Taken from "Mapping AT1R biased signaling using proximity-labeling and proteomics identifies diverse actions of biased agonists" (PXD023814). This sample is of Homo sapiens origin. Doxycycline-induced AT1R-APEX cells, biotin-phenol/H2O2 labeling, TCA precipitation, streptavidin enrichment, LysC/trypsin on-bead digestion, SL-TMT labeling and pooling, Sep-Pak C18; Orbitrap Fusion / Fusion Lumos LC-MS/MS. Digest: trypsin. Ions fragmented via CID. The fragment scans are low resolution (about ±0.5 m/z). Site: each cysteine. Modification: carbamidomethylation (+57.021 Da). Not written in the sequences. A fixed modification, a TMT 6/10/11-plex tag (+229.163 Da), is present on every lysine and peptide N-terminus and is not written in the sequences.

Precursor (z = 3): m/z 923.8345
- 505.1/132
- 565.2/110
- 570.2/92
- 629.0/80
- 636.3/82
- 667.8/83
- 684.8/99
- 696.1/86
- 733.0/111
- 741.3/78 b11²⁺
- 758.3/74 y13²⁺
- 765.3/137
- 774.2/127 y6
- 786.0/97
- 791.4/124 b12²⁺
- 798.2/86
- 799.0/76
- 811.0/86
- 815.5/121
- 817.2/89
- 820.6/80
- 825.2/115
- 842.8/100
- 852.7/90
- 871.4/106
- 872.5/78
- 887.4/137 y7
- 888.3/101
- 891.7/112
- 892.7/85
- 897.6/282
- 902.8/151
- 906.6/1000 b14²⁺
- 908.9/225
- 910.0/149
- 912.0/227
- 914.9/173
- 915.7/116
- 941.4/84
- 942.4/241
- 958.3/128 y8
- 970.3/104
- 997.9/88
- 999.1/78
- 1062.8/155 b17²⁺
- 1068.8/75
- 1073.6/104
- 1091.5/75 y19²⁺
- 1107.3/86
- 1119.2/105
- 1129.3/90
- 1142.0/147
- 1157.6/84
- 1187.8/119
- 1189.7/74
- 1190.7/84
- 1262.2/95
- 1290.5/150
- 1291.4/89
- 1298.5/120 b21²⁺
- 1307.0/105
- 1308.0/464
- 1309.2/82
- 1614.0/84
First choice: EETSRPPMPLITTEALQMVQLR - almost certain, 99%
Modifications: only the fixed ones; Calculated mass: 2768.4768 Da; Bonds covered: 9 of 21; Source protein: NHS-like protein 1 (NHSL1, Q5SYE7); Species: Homo sapiens